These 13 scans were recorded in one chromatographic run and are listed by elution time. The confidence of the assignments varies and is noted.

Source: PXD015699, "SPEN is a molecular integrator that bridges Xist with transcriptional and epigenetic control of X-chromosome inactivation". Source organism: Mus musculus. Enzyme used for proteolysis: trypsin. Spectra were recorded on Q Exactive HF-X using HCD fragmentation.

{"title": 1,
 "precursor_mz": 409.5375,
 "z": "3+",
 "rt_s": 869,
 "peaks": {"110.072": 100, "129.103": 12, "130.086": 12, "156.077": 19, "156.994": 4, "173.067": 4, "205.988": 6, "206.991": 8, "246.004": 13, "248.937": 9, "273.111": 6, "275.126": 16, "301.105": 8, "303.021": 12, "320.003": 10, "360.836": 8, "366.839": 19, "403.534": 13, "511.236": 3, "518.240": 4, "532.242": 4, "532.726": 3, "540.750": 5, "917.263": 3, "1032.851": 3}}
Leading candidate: no reliable match
Neutral mass: 1225.591 Da

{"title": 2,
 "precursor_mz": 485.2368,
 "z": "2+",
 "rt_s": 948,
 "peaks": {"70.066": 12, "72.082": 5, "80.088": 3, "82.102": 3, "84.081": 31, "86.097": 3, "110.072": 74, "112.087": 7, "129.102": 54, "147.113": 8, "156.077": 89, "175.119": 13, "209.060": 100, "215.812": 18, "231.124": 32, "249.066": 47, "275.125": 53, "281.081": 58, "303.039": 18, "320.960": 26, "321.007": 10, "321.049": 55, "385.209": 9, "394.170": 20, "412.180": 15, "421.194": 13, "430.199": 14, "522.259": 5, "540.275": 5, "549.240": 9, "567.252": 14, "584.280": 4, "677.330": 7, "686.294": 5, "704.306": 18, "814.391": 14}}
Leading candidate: unidentified
Neutral mass: 968.459 Da

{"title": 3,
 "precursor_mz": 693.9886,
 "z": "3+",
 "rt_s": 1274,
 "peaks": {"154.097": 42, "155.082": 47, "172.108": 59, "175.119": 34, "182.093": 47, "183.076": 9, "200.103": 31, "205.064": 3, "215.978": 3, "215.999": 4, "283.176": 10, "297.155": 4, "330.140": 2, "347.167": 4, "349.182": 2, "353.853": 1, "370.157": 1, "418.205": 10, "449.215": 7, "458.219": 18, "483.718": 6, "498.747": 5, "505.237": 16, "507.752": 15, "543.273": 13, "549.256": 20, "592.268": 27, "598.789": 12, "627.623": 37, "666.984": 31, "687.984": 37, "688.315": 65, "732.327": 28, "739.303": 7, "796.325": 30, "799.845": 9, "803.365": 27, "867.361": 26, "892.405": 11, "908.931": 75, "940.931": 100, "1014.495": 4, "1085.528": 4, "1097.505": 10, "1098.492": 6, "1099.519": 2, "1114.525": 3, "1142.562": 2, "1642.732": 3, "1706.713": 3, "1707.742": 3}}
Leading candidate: no peptide assigned
Neutral mass: 2078.944 Da

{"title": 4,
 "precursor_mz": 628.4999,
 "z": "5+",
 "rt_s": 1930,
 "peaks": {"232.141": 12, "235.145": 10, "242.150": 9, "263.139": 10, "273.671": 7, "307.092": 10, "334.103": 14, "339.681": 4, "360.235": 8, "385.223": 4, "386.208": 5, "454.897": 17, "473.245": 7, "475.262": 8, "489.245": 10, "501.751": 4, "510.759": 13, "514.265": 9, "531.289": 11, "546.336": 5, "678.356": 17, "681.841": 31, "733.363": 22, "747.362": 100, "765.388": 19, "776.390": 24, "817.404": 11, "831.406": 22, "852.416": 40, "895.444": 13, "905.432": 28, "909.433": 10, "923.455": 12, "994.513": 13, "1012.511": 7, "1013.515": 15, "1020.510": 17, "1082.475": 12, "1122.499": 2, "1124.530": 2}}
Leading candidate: no peptide assigned
Neutral mass: 3137.463 Da

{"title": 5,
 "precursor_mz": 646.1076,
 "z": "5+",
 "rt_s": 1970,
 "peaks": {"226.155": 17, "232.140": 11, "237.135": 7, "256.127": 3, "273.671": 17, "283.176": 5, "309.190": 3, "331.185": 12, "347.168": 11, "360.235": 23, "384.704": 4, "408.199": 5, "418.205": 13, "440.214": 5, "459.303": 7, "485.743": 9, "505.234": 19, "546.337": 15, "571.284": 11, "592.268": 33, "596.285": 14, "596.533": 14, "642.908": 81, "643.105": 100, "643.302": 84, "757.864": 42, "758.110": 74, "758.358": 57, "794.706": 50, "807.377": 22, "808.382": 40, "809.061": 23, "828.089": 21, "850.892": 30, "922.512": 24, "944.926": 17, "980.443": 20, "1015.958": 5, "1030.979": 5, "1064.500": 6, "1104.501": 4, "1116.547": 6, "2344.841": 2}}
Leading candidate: unknown
Neutral mass: 3225.502 Da

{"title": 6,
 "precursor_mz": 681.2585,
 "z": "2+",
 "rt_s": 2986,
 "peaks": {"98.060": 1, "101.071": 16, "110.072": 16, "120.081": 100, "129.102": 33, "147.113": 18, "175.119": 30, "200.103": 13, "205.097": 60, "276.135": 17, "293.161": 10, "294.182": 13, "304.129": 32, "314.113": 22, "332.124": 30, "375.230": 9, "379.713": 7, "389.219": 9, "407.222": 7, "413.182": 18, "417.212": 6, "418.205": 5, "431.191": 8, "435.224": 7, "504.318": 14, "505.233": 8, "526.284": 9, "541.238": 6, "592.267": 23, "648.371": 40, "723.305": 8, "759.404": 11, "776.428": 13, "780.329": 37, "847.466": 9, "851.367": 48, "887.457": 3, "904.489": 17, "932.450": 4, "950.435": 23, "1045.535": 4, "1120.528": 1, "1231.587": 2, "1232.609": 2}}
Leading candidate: unassigned
Neutral mass: 1360.502 Da

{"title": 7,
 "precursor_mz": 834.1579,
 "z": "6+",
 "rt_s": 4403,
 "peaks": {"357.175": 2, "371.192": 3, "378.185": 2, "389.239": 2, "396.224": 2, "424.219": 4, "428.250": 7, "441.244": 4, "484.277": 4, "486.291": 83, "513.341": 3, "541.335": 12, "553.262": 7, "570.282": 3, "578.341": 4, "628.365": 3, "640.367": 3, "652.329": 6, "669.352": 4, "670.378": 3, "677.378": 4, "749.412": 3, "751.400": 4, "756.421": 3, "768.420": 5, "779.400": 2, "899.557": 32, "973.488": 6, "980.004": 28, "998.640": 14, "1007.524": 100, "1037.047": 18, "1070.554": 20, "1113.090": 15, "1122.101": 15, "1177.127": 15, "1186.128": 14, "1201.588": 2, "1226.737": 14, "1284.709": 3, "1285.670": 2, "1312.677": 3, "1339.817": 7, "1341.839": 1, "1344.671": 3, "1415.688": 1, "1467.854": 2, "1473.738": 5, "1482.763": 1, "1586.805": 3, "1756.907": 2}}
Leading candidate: not identified
Neutral mass: 4998.904 Da
Part of the spectrum fits: KEGLISQDGSSLEALLRTDPLEK [z=3] - 389.239 y3+; 428.250 b4+; 486.291 y4+; 541.335 b5+; 628.365 b6+; 756.421 b7+; 1284.709 y11+; 1344.671 b13+

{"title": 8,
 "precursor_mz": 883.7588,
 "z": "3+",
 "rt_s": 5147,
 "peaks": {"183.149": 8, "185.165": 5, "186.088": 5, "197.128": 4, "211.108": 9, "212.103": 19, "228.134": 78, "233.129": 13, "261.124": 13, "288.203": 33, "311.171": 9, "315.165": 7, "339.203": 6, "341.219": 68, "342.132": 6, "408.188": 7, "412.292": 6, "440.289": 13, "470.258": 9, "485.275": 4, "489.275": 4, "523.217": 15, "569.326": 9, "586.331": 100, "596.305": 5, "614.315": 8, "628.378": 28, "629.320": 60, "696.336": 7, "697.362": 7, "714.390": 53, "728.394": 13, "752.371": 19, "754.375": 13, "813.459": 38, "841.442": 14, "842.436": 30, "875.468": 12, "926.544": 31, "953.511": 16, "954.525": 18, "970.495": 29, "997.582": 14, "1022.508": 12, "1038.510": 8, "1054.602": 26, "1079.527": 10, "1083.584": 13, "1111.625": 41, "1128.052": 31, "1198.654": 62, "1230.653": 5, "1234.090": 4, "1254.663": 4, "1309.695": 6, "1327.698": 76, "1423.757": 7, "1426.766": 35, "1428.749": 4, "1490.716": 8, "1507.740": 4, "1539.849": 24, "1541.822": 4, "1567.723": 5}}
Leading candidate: unassigned
Neutral mass: 2648.255 Da

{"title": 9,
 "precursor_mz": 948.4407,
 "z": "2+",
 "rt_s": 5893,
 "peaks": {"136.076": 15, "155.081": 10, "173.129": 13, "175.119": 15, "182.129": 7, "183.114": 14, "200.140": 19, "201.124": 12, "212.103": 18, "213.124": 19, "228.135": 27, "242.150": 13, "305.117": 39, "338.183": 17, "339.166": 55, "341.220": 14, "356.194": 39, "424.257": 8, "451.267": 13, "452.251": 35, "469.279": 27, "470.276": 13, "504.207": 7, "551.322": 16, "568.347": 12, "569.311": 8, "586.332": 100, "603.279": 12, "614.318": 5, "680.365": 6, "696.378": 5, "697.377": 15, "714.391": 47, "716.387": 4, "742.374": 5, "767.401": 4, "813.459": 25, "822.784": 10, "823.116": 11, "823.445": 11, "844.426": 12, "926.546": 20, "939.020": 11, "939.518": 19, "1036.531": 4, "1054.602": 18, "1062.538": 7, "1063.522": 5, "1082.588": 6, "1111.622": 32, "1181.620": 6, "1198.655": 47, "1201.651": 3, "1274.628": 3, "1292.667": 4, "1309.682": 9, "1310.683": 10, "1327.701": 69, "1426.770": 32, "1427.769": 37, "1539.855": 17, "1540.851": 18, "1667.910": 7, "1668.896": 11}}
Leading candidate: none found
Neutral mass: 1894.867 Da

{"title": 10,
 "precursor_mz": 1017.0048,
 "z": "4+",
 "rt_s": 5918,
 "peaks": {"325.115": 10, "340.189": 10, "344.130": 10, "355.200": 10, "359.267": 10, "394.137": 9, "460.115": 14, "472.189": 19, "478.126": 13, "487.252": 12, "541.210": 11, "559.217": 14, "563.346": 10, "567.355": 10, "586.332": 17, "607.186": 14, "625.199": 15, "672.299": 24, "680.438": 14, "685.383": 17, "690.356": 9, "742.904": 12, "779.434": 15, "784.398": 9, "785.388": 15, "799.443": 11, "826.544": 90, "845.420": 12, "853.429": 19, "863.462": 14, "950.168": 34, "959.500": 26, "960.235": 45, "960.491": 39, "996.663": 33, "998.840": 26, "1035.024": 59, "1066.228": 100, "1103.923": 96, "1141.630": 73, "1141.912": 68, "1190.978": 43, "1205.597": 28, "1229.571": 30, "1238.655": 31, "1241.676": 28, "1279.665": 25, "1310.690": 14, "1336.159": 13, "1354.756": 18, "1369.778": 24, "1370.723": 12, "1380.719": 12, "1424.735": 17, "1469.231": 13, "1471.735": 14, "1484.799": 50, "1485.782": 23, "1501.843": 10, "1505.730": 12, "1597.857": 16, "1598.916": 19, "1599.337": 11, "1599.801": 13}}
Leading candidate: unassigned
Neutral mass: 4063.990 Da

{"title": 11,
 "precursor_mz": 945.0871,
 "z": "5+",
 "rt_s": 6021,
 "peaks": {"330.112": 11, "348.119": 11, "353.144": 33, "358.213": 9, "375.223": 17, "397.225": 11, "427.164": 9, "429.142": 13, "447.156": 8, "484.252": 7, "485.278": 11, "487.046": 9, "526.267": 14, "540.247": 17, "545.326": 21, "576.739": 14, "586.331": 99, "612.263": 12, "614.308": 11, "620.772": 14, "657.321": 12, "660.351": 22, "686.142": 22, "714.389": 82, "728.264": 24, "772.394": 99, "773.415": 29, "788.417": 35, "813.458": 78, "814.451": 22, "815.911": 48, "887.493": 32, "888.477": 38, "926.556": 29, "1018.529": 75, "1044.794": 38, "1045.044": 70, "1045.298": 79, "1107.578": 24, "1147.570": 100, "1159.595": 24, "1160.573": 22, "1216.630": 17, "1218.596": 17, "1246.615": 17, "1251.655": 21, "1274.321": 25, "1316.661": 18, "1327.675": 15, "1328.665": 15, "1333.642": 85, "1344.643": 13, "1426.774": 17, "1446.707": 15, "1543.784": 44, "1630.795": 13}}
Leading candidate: EEGMVPFIFVGTRENISNAQALLEYHLSYLQEVEQLRLER (confidence 60%); or other (confidence 40%)
Neutral mass: 4720.399 Da
Peak assignments: 586.331 y9++; 788.417 y12++; 888.477 y14++; 1159.595 y18++; 773.415 y18+++; 1251.655 y20++; 447.156 b4+; 429.142 b4-H2O+; 1446.707 b13-NH3+

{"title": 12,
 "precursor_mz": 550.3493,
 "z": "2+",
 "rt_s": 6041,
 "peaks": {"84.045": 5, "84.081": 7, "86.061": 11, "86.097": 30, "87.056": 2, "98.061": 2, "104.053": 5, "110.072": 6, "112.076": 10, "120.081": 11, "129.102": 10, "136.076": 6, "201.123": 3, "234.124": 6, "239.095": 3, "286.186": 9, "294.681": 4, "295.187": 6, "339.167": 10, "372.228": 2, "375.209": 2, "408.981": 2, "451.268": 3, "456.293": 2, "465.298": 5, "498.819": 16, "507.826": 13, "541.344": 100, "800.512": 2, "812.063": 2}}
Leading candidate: unknown
Neutral mass: 1098.684 Da

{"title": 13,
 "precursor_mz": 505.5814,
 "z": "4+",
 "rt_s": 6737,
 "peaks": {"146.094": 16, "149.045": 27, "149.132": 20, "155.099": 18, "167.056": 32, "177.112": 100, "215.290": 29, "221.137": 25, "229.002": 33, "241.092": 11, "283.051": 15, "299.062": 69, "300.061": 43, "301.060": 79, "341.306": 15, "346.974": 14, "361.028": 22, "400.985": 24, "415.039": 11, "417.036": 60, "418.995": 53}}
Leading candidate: no reliable match
Neutral mass: 2018.296 Da